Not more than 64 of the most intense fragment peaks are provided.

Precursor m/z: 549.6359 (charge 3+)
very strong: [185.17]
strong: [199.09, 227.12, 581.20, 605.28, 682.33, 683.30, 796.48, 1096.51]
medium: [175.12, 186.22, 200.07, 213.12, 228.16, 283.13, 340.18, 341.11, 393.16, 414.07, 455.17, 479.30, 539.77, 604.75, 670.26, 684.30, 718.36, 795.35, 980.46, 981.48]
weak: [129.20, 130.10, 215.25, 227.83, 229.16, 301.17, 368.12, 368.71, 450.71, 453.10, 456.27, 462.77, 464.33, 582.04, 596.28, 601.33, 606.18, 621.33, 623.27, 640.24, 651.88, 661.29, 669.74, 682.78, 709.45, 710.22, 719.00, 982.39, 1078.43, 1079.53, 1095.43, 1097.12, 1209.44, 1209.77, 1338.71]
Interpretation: VIPELN[Deamidated]GKLTGMAFR 90%
Modifications: deamidation on N6
Molecular formula: C74H123N19O21S
Matched intensity: 38%
Backbone bonds with an ion: 10 of 14
Precursor neutral mass: 1645.886 Da
Stretches of unproven order: V1-I2, G7-K8, G11-M12, A13-F14
Interpreted peaks: 185.17: a2, 682.33: y6, 605.28: y11 2+, 581.20: y5, 718.36: y13 2+, 795.35: y7, 213.12: b2, 175.12: y1, 980.46: y9, 539.77: y10-NH3 2+ or y10-H2O 2+, 393.16: y3, 669.74: y12 2+, 596.28: y11-NH3 2+ or y11-H2O 2+, 582.04: y5 iso1, 1078.43: y10-NH3, 1095.43: y10

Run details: The sample was sourced from Mus musculus. Digestion protease: trypsin. Fragment m/z values are accurate only to about 0.5.